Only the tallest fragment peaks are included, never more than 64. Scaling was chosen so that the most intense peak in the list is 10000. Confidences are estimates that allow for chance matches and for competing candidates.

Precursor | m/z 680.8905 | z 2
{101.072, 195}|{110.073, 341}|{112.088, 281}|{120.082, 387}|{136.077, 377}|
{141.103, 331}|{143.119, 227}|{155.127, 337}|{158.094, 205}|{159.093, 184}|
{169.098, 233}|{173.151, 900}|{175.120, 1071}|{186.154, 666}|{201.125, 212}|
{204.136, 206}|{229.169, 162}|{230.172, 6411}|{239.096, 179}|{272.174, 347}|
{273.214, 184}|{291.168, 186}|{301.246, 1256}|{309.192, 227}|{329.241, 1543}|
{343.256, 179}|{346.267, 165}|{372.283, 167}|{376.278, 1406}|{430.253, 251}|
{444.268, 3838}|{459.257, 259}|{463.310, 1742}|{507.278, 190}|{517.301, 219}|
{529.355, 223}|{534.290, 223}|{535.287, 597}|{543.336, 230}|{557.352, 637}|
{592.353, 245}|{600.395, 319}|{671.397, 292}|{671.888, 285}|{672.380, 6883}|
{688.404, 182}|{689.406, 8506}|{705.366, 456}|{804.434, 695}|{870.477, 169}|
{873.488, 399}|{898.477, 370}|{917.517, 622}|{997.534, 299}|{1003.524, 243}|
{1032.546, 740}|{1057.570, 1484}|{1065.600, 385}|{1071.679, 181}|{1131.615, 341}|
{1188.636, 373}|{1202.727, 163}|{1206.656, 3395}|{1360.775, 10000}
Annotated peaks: 376.28 y1 +K[TMT6plex], 463.31 y2 +S, 592.35 y3 +E, 689.41 y4 +P, 804.43 y5 +D, 917.52 y6 +I, 1032.55 y7 +D, 329.24 b1 +[TMT6plex]-V, 444.27 b2 +D, 557.35 b3 +I, 672.38 b4 +D, 898.48 b6 +PE, 671.40 y4-18, 301.25 a1, 529.36 a3, 870.48 a6, 671.89 precursor-18^2, 1360.78 precursor, 230.17 intact tag
Sequence: [TMT6plex]-VDIDPESK[TMT6plex] - 99%
Elemental formula: C54[13C]8H103N11[15N]2O20; Share of listed intensity explained: 72%; Bonds covered: 7 of 7; Source protein: DUF5666 domain-containing protein (H16_A0496, Q0KEC5); Protein positions: 45-52; Taxon: Cupriavidus necator; Observed mass: 1359.766 Da; Cleavage: one end was not made by the enzyme; Order not shown by the fragments: none

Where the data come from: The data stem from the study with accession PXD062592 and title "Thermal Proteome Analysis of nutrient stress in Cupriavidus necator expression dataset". Sample origin: Cupriavidus necator H16. Experimental condition: strain: H16; material: cells. The enzyme used for digestion was trypsin. Instrument for these spectra: Q Exactive. Peaks come from MaxQuant's processed lists, in which most multiply charged fragments are given as 1+.